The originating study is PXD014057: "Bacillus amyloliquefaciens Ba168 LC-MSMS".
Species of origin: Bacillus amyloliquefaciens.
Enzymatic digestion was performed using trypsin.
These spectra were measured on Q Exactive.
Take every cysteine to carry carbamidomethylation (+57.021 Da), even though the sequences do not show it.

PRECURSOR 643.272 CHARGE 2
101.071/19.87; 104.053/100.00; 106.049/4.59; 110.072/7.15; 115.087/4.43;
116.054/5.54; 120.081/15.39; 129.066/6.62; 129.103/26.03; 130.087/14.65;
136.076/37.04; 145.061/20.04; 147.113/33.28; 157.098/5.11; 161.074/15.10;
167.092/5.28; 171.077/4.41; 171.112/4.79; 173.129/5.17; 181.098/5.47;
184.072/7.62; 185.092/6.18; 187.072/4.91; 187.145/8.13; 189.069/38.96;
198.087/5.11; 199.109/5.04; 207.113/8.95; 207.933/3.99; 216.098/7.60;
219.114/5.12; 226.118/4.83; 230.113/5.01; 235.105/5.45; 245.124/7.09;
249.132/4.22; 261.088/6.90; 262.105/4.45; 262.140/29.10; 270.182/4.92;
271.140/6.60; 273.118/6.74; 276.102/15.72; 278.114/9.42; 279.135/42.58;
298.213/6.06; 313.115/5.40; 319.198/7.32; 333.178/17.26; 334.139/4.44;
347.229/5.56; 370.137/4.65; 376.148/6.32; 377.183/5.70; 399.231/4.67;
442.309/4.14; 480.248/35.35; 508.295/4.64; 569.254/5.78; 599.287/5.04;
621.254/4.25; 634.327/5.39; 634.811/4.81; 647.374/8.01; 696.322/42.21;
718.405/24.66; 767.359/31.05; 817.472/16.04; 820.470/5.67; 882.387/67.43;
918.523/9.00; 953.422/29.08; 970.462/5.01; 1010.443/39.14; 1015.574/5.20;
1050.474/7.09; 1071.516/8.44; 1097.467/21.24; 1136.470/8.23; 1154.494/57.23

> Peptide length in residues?
A total of 13 residues.

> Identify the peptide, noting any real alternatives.
MGSGADASEFADK
ID confidence: 0.99

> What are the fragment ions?
147.113 = y1+ +K; 262.140 = y2+ +D; 333.178 = y3+ +A; 480.248 = y4+ +F; 696.322 = y6+ +SE; 767.359 = y7+ +A; 882.387 = y8+ +D; 953.422 = y9+ +A; 1010.443 = y10+ +G; 1154.494 = y12+ +GS; 189.069 = b2+ +MG; 276.102 = b3+ +S; 129.103 = y1-H2O+; 130.087 = y1-NH3+; 161.074 = a2+; 101.071 = int. GA-CO; 129.066 = int. GA; 145.061 = int. GS; 187.072 = int. AD; 198.087 = int. SGA-H2O; 216.098 = int. SGA; 219.114 = int. FA; 273.118 = int. GSGA; 334.139 = int. FAD; 104.053 = immonium M; 120.081 = immonium F

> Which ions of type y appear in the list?
y1, y2, y3, y4, y6, y7, y8, y9, y10 and y12.

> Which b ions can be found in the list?
b2 and b3.